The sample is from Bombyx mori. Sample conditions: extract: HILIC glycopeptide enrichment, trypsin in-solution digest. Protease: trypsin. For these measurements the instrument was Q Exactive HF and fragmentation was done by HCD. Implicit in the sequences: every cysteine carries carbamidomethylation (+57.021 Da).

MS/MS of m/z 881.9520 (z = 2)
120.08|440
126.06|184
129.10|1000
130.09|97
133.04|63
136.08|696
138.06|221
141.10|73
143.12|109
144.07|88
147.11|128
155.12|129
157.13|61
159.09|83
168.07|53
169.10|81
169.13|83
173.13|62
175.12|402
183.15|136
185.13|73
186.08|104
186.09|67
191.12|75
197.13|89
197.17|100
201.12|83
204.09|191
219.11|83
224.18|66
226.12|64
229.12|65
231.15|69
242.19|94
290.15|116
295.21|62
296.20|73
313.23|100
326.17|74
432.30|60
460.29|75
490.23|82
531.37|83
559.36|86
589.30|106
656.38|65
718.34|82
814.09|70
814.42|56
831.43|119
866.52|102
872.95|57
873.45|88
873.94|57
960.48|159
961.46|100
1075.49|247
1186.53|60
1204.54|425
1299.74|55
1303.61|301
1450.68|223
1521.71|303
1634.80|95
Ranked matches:
1) KLAFVEDELEVAEDR | almost certain
PTMs: none
Calculated monoisotopic mass: 1761.8785 Da
Explained intensity: 48%
Cleavages seen: 12 of 14
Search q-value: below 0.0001
Species: Bombyx mori
Residues whose order the peaks leave open: D7-E8, A12-E13
Peak annotations:
120.08|440 "imm. F"
126.06|184 "none"
129.10|1000 "none"
130.09|97 "none"
133.04|63 "none"
136.08|696 "none"
138.06|221 "none"
141.10|73 "none"
143.12|109 "none"
144.07|88 "none"
147.11|128 "none"
155.12|129 "none"
157.13|61 "internal LA-28"
159.09|83 "none"
168.07|53 "none"
169.10|81 "none"
169.13|83 "none"
173.13|62 "none"
175.12|402 "y1"
183.15|136 "none"
185.13|73 "internal LA"
186.08|104 "none"
186.09|67 "none"
191.12|75 "internal AF-28"
197.13|89 "none"
197.17|100 "none"
201.12|83 "internal VE-28"
204.09|191 "none"
219.11|83 "internal AF"
224.18|66 "b2-18"
226.12|64 "none"
229.12|65 "internal VE"
231.15|69 "none"
242.19|94 "b2"
290.15|116 "y2"
295.21|62 "b3-18"
296.20|73 "b3-17"
313.23|100 "b3"
326.17|74 "none"
432.30|60 "a4"
460.29|75 "b4"
490.23|82 "y4"
531.37|83 "a5"
559.36|86 "b5"
589.30|106 "y5"
656.38|65 "none"
718.34|82 "y6"
814.09|70 "none"
814.42|56 "none"
831.43|119 "y7"
866.52|102 "none"
872.95|57 "precursor-18^2"
873.45|88 "precursor-18^2+i"
873.94|57 "none"
960.48|159 "none"
961.46|100 "none"
1075.49|247 "y9"
1186.53|60 "y10-18"
1204.54|425 "y10"
1299.74|55 "none"
1303.61|301 "y11"
1450.68|223 "y12"
1521.71|303 "y13"
1634.80|95 "y14"